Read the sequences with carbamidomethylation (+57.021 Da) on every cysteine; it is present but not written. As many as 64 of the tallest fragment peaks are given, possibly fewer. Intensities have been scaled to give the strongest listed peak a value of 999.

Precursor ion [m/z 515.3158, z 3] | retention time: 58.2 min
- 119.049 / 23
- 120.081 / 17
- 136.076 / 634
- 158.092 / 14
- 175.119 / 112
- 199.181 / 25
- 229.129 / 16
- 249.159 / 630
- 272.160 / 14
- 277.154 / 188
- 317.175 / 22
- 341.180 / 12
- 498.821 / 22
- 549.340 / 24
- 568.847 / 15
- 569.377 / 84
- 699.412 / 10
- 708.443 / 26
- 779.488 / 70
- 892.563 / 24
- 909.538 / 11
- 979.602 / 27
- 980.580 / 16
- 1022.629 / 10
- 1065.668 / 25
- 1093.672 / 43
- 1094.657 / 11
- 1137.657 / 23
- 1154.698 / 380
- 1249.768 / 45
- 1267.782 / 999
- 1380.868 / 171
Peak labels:
* 136.08 = Y immonium
* 158.09 = y1-NH3
* 175.12 = y1
* 229.13 = y2-NH3
* 249.16 = a2
* 272.16 = LGT internal
* 277.15 = b2
* 498.82 = y9++
* 549.34 = y10++
* 568.85 = y11-H2O++
* 569.38 = y5
* 779.49 = y7-NH3
* 979.60 = y9-NH3
* 1154.70 = y11
* 1249.77 = y12-H2O
* 1267.78 = y12
* 1380.87 = y13
Likeliest peptide: YLLGTSLARPIIAR
Reliability: confident
Calculated monoisotopic mass: 1542.9246 Da; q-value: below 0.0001; From protein: Argininosuccinate synthase (SMACR_05724, A0A8S9A3T6); Position in protein: 92-105; Precursor neutral mass: 1542.926 Da

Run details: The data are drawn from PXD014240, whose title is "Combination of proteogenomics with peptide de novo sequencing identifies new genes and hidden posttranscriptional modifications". Derived from Sordaria macrospora. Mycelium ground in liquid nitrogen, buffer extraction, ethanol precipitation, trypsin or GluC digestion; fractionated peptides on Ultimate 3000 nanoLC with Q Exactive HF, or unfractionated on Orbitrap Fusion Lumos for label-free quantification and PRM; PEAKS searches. Digestion protease: trypsin.